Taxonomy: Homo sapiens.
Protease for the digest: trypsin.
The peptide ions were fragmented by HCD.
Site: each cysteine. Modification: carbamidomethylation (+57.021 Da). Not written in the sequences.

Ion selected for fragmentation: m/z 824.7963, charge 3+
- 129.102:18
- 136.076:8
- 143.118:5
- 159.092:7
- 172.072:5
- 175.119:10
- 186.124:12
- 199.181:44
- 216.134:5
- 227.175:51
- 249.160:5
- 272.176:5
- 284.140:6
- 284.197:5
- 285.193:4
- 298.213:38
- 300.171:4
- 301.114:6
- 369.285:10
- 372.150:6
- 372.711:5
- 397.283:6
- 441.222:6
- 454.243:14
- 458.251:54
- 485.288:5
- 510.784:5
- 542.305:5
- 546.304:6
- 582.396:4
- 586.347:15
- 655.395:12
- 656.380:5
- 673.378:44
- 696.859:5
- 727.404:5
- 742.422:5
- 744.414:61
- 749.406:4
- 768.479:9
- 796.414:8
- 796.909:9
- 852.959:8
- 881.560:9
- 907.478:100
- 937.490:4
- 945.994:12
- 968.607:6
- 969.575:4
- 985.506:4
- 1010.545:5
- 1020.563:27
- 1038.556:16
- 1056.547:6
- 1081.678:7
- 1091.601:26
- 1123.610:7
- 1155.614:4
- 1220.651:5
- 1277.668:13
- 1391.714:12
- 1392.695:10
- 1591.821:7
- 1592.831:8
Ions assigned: 136.076: imm Y; 159.092: imm W; 172.072: int(NG); 175.119: y1; 186.124: int(GK); 199.181: a2; 216.134: int(SK); 227.175: b2; 272.176: int(WL-CO); 284.140: int(PW); 284.197: int(LAV); 285.193: int(VGK); 298.213: b3; 300.171: int(WL); 301.114: int(NGE); 369.285: a4; 372.150: int(NGEA); 372.711: y6++; 397.283: b4; 441.222: y3-NH3; 454.243: y7++; 458.251: y3; 485.288: int(GKWL); 510.784: y8++; 546.304: y9++; 582.396: b6; 586.347: y4; 673.378: y5; 744.414: y6; 749.406: y20+++; 768.479: b7; 796.414: y14++; 796.909: y14++ isotope; 852.959: y15++; 881.560: b8; 907.478: y7; 937.490: y16-NH3++; 945.994: y16++; 1020.563: y8; 1038.556: y18++; 1081.678: b10; 1091.601: y9; 1123.610: y20++; 1220.651: y10; 1277.668: y11; 1391.714: y12; 1591.821: y14; 1592.831: y14 isotope
Peptide call: LLAVGKWLSINGEAIYASKPWR (prob. 99%)
Modifications: none; Formula: C117H182N30O29; Calculated mass: 2471.3689 Da; Error: -0.7 ppm; Bond coverage: 17 of 21; Protein match: Tissue alpha-L-fucosidase (FUCA1, P04066); Location: 355-376; Protein's organism: Homo sapiens